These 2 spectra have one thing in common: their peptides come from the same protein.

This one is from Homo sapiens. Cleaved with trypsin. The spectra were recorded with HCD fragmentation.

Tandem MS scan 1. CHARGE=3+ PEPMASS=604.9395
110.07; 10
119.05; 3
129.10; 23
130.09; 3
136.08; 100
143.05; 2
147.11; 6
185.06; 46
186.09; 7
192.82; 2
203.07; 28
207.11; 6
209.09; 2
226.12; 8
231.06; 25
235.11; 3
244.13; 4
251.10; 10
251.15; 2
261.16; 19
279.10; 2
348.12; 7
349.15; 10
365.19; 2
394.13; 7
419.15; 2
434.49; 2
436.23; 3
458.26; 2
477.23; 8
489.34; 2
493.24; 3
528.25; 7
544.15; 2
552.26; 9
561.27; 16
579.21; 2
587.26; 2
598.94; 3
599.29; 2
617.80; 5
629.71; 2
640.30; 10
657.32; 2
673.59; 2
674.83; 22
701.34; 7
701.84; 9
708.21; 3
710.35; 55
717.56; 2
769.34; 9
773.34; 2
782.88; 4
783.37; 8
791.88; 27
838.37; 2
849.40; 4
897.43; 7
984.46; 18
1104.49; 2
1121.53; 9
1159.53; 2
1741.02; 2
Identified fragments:
147.11	y1
261.16	y2
477.23	y4
640.30	y5
769.34	y6
897.43	y7
984.46	y8
1121.53	y9
561.27	y9²⁺
617.80	y10²⁺
674.83	y11²⁺
710.35	y12²⁺
791.88	y13²⁺
528.25	y13³⁺
849.40	y14²⁺
231.06	b2
394.13	b3
579.21	b5
587.26	b10²⁺
129.10	y1-H2O
130.09	y1-NH3
244.13	y2-NH3
1104.49	y9-NH3
552.26	y9-H2O²⁺
701.34	y12-H2O²⁺
701.84	y12-NH3²⁺
782.88	y13-H2O²⁺
783.37	y13-NH3²⁺
203.07	a2
598.94	precursor-H2O³⁺
186.09	int AN
207.11	int YA-CO
235.11	int YA
251.10	int YS
251.15	int LH
279.10	int DY
349.15	int YAN
365.19	int NLH
436.23	int ANLH
110.07	imm. H
136.08	imm. Y
Putative IDs: {"DDYANLHSKEYSENK": "almost certain, 99%"}

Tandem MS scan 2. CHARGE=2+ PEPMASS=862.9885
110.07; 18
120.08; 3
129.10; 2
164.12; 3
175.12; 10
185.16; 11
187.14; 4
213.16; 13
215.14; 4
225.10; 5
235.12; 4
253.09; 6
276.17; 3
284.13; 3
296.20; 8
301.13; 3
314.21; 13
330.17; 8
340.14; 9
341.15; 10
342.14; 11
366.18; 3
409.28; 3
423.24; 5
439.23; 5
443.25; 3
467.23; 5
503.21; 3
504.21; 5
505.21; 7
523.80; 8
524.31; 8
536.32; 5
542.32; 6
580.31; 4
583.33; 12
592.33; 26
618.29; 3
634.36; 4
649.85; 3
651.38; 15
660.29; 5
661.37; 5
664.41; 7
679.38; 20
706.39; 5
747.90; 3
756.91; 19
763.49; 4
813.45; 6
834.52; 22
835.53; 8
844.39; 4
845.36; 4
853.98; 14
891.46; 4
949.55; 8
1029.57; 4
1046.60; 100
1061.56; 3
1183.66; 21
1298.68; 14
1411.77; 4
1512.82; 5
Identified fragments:
175.12	y1
276.17	y2
423.24	y3
536.32	y4
664.41	y5
763.49	y6
834.52	y7
949.55	y8
1046.60	y9
523.80	y9²⁺
1183.66	y10
592.33	y10²⁺
1298.68	y11
649.85	y11²⁺
1411.77	y12
706.39	y12²⁺
1512.82	y13
756.91	y13²⁺
813.45	y14²⁺
213.16	b2
314.21	b3
542.32	b5
679.38	b6
891.46	b8
1061.56	b10
1029.57	y9-NH3
583.33	y10-H2O²⁺
747.90	y13-H2O²⁺
296.20	b3-H2O
409.28	b4-H2O
524.31	b5-H2O
661.37	b6-H2O
185.16	a2
651.38	a6
853.98	precursor-H2O²⁺
187.14	int LT-CO
215.14	int LT
225.10	int DH-CO
235.12	int HP
253.09	int DH
284.13	int PDA
330.17	int TLD
366.18	int LDH
443.25	int LTLD
467.23	int TLDH
110.07	imm. H
120.08	imm. F
Putative IDs: {"VLTLDHPDAVKLFTR": "almost certain, 99%"}

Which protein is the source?
Geranylgeranyl pyrophosphate synthase (GGPS1, O95749).

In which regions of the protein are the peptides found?
VLTLDHPDAVKLFTR (103-117), DDYANLHSKEYSENK (188-202).

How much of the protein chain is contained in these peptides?
30 of 300 residues covered (10%).